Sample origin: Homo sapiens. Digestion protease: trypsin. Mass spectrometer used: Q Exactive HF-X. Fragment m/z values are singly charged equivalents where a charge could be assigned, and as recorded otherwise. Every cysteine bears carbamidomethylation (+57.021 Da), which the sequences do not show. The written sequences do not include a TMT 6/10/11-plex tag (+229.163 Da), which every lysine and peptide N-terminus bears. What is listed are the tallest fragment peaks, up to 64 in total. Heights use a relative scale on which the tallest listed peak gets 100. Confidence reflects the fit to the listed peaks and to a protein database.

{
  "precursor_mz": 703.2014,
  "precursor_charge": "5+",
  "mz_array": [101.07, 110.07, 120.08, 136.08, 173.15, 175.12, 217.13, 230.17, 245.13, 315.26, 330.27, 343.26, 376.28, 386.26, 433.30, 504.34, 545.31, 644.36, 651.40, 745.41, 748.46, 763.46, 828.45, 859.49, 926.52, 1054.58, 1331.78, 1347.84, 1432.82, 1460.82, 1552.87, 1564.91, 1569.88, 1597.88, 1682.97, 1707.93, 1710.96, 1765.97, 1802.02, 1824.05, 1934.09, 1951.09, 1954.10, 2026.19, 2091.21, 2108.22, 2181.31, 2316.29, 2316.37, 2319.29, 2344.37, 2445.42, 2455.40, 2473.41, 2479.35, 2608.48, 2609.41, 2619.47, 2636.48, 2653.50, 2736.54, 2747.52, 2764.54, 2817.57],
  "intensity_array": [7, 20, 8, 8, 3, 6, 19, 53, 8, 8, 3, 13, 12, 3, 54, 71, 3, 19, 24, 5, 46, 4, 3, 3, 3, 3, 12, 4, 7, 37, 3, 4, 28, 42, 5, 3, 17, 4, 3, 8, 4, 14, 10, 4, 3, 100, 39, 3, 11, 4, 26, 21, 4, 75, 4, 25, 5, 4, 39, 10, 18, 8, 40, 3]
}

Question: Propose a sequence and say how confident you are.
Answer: IWDTTQKEHLLKYEYQPFAGK
Match probability: 99%
Could also be: none found

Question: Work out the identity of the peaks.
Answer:
| m/z | ion |
|---|---|
| 376.28 | y1 |
| 433.30 | y2 |
| 504.34 | y3 |
| 651.40 | y4 |
| 748.46 | y5 |
| 1802.02 | y11 |
| 343.26 | b1 |
| 644.36 | b3 |
| 745.41 | b4 |
| 1331.78 | b7 |
| 1460.82 | b8 |
| 1597.88 | b9 |
| 1710.96 | b10 |
| 1824.05 | b11 |
| 2181.31 | b12 |
| 2344.37 | b13 |
| 2473.41 | b14 |
| 2636.48 | b15 |
| 2764.54 | b16 |
| 859.49 | y6-NH3 |
| 828.45 | b5-H2O |
| 2455.40 | b14-H2O |
| 2747.52 | b16-NH3 |
| 315.26 | a1 |
| 1432.82 | a8 |
| 1569.88 | a9 |
| 1682.97 | a10 |
| 2316.37 | a13 |
| 2445.42 | a14 |
| 2608.48 | a15 |
| 2736.54 | a16 |
| 217.13 | int(PF-CO) |
| 245.13 | int(PF) |
| 763.46 | int(LKYE) |
| 101.07 | Imm-Q |
| 110.07 | Imm-H |
| 120.08 | Imm-F |
| 136.08 | Imm-Y |
| 230.17 | cleaved tag |

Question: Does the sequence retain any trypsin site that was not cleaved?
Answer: The sequence shows 2: after K7 and K12.

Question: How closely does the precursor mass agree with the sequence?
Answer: Calc. m/z 703.2010, error +0.6 ppm.